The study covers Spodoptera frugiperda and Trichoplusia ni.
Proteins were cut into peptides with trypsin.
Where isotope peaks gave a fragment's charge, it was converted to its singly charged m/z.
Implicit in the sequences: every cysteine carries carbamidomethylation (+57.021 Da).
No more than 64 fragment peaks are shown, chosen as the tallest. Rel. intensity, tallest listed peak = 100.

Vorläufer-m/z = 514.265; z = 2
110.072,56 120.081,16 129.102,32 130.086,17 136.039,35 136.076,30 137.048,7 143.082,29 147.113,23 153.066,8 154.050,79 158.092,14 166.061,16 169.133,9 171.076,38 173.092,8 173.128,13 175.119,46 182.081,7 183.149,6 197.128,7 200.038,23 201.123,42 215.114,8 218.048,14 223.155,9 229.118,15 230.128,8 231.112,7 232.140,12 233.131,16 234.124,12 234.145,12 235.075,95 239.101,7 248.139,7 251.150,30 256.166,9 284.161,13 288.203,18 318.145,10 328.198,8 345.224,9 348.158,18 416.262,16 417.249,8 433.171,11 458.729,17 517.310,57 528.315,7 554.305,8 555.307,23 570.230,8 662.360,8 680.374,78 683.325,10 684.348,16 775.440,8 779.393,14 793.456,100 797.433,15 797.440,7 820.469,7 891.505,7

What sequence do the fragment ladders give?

The precursor sits at m/z 514.265 with charge 2+, so the neutral mass is 1026.515 Da.

y series, reading in from the C-terminus, initial value water plus a proton (19.018):
y1 175.119: +156.101 = R
y2 232.140: +57.021 = G
y3 345.224: +113.084 = L/I
y4 416.262: +71.038 = A
y5 517.310: +101.048 = T
y6 680.374: +163.064 = Y
y7 793.456: +113.082 = L/I
From the final y ion to the full peptide (MH+): 234.07 = a gap consistent with M(+15.99) + S

Starting from a proton (1.007), the b series reads from the N-terminus:
b2 235.075: +234.068 = a gap consistent with M(+15.99) + S
b3 348.158: +113.083 = L/I

Result: [gap 234.068]LYTALGR, incomplete where a mass is shown. L stands for leucine or isoleucine, which have the same mass.

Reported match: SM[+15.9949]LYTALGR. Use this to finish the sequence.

SM[+15.9949] weighs 234.067, for the gap of 234.068.
Peptide mass: 1026.517 Da (calculated).

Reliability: very high
Assigned peaks: 175.119 y1 | 232.140 y2 | 345.224 y3 | 416.262 y4 | 517.310 y5 | 680.374 y6 | 793.456 y7 | 235.075 b2 | 348.158 b3 | 158.092 y1-NH3 | 215.114 y2-NH3 | 328.198 y3-NH3 | 662.360 y6-H2O | 775.440 y7-H2O | 171.076 b2-CH4SO | 284.161 b3-CH4SO | 136.076 immonium Y